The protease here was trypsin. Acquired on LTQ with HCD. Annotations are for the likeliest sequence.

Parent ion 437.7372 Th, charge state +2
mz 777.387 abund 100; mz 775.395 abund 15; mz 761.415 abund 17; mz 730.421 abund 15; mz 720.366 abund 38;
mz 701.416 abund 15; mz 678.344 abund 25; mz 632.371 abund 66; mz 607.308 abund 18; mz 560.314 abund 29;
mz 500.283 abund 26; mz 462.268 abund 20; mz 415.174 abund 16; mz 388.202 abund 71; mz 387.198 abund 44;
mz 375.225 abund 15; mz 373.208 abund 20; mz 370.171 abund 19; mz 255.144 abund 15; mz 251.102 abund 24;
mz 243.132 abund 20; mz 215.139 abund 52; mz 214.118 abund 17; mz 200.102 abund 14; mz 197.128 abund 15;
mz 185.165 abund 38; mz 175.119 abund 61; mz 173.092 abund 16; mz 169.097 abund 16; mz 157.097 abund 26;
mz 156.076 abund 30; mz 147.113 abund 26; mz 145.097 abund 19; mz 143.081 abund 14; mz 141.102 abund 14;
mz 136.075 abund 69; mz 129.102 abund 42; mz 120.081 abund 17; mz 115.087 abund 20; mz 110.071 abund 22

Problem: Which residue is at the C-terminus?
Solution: Lysine, K.

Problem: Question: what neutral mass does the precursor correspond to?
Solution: In daltons, 873.460, from (m/z − 1.00728) × 2.

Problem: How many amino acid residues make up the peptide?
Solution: Residue count: 8.

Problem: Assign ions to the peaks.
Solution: 120.081 [F immonium]; 129.102 [y1-H2O]; 147.113 [y1]; 197.128 [b2]; 373.208 [y3]; 388.202 [y7++]; 607.308 [y5]; 678.344 [y6]; 775.395 [y7]

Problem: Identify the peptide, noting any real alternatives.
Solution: {"VPAFSPEK": "very high, 99%"}

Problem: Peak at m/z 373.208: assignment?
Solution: The ion at m/z 373.208 is y3, corresponding to the last 3 residues (PEK), charge 1+.

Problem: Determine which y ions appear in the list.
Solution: y1, y3, y5, y6 and y7.

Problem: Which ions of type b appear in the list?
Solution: b2.